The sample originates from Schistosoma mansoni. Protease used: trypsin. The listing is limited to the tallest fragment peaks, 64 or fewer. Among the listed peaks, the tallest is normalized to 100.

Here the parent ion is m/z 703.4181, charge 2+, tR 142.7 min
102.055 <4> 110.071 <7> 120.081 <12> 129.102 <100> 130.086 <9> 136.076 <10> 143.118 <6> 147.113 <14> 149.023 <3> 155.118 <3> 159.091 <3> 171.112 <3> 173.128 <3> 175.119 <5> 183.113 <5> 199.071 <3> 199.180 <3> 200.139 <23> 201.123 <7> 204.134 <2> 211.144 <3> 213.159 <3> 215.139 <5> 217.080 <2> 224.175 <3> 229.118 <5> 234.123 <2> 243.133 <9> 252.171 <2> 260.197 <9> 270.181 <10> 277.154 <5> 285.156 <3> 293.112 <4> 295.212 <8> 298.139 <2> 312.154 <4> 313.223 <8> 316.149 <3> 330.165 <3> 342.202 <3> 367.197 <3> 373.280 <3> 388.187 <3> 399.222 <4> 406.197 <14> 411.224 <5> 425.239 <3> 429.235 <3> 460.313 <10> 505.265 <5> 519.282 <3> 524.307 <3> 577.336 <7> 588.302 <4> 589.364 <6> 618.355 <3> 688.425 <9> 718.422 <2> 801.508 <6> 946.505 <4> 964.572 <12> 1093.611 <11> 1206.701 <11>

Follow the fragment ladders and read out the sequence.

The precursor ion at m/z 703.4181 carries charge 2+, so its neutral mass is 1404.822 Da.

y ions in order from the C-terminus, measured from water plus a proton (19.018):
y1 147.113: +128.095 = K
y2 260.197: +113.084 = L/I
y3 373.280: +113.083 = L/I
y4 460.313: +87.033 = S
y6 688.425: +228.112 = perhaps D + L/I, or E + V, or M + P (order unknown)
y7 801.508: +113.083 = L/I
y8 964.572: +163.064 = Y
y9 1093.611: +129.039 = E
y10 1206.701: +113.090 = L/I
Subtract the last y ion from the whole peptide (MH+): 199.13 = perhaps A + K (order unknown)

b series, read from the N-terminus, starting from a proton (1.007):
b2 200.139: +199.132 = perhaps A + K (order unknown)
b3 313.223: +113.084 = L/I

What the steps support is [199.132]LEYL[228.112]SLLK; they leave the rest open. L = Leu or Ile.

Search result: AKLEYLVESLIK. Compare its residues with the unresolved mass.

AK weighs 199.132, for the gap of 199.132.
VE weighs 228.111, for the gap of 228.112.
The peptide's calculated mass is 1404.823 Da.

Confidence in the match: 99%
Fragment matches: 129.102 -> y1-18 | 200.139 -> b2 | 147.113 -> y1 | 406.197 -> internal LEY | 964.572 -> y8 | 1206.701 -> y10 | 1093.611 -> y9 | 460.313 -> y4 | 136.076 -> imm(Y) | 260.197 -> y2 | 130.086 -> y1-17 | 688.425 -> y6 | 295.212 -> b3-18 | 313.223 -> b3 | 801.508 -> y7 | 505.265 -> internal EYLV | 183.113 -> b2-17 | 312.154 -> internal ESL-18 | 102.055 -> imm(E) | 588.302 -> b5-17 | 316.149 -> internal VES | 429.235 -> internal LVES | 519.282 -> internal LEYL | 373.280 -> y3 | 388.187 -> internal LEY-18 | 330.165 -> internal ESL | 425.239 -> b4-17 | 342.202 -> internal LVE | 298.139 -> internal VES-18